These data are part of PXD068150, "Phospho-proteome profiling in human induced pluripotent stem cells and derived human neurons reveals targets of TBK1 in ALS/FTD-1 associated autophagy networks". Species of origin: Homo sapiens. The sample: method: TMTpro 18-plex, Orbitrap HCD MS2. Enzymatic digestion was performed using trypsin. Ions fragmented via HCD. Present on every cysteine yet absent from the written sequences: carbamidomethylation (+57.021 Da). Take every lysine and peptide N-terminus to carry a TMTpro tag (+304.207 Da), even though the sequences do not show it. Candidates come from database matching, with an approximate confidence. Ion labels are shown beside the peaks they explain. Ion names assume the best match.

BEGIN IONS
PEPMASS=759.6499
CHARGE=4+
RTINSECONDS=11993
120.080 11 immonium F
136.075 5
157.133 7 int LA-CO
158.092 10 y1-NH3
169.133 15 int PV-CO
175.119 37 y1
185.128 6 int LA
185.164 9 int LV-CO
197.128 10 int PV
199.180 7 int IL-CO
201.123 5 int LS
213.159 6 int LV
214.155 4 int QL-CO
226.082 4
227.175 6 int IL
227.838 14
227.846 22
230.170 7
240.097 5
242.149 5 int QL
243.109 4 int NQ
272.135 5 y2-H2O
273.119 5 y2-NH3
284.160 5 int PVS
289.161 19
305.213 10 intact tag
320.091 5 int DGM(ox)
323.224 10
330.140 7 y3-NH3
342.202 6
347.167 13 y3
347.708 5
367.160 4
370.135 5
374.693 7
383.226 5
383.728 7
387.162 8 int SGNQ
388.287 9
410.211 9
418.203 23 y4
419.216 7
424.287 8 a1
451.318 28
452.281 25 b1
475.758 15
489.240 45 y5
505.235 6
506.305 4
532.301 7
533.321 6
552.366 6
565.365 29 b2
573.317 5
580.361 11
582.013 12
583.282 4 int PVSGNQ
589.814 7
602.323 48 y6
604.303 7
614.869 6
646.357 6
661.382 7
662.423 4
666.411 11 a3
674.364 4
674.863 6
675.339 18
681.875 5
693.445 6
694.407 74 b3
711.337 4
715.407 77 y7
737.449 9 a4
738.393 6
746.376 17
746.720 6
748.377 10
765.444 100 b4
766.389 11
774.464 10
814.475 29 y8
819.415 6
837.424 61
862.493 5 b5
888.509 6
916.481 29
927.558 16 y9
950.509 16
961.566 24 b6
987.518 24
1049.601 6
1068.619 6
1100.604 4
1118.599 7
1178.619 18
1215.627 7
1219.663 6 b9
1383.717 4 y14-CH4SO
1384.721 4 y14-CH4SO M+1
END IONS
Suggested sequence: FLEAPVSGNQQLSNDGM(ox)LVILAAGDR
Match confidence: almost certain, 99%
Calculated mass: 3034.5718 Da
Precursor mass error: -0.4 ppm
Backbone bonds with an ion: 15 of 25
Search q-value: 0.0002
From protein: Cytokine-like nuclear factor N-PAC (GLYR1, Q49A26)
Location: 382-407